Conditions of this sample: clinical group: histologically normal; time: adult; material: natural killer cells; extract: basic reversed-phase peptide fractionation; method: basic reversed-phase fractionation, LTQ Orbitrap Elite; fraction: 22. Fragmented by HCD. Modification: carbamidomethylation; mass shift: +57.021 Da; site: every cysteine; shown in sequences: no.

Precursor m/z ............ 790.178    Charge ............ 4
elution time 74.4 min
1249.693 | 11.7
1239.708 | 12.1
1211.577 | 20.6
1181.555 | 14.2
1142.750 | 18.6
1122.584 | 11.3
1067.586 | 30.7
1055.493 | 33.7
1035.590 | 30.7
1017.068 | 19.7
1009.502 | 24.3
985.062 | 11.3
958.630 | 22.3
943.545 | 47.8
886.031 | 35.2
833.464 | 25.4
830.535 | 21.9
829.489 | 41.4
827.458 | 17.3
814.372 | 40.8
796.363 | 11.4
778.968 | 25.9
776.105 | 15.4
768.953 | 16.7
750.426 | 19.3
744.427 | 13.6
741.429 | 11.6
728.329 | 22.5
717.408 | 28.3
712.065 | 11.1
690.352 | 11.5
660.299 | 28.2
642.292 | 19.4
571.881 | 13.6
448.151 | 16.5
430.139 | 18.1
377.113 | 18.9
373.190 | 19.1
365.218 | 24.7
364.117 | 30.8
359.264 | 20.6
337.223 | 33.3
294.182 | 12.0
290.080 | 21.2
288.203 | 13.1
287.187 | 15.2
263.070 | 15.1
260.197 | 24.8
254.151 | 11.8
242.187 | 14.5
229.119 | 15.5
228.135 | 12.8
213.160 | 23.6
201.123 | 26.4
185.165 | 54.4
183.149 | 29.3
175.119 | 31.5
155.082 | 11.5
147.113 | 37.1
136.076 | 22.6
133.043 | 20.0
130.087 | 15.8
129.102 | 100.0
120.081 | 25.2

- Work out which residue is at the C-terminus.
  Residue: lysine (K).

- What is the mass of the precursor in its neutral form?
  3156.683 Da, found by subtracting 1.00728 from the m/z and multiplying the difference by 4.

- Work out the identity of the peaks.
  y1-H2O: 129.10
a2: 185.17
y17++: 943.55
y15++: 829.49
b8: 814.37
y1: 147.11
y16++: 886.03
int(TM[+15.9949]D): 364.12
y19++: 1067.59
y19-CH4SO++: 1035.59
b6: 660.30
int(DL-CO): 201.12
y14++: 778.97
y23+++: 833.46
y2: 260.20
int(PGPI): 365.22
b2: 213.16
y8: 958.63
y7: 830.54
int(CE): 290.08
y3: 359.26
imm(C(cam)): 133.04
y18++: 1017.07
b6-H2O: 642.29
b3: 373.19
int(CES): 377.11
y10: 1142.75
int(CESA): 448.15
y1-NH3: 130.09
int(DL): 229.12
int(M[+15.9949]D): 263.07
y2-H2O: 242.19
y10++: 571.88
y23++: 1249.69
int(PG): 155.08
b8-H2O: 796.36
y18-CH4SO++: 985.06
y19+++: 712.07

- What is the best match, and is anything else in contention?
  LVCESAPGPITM[+15.9949]DLTGDLEALKKETIVLK
Confidence in the match: 0.99

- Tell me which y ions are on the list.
  y1, y2, y3, y7, y8, y10, y14, y15, y16, y17, y18, y19 and y23.

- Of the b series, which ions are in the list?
  b2, b3, b6 and b8.

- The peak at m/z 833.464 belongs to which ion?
  m/z 833.464 = y23+++; the last 23 residues (PGPITMDLTGDLEALKKETIVLK), charge 3+.

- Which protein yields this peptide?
  Rho GDP-dissociation inhibitor 2 (ARHGDIB, P52566), residues 74 to 102.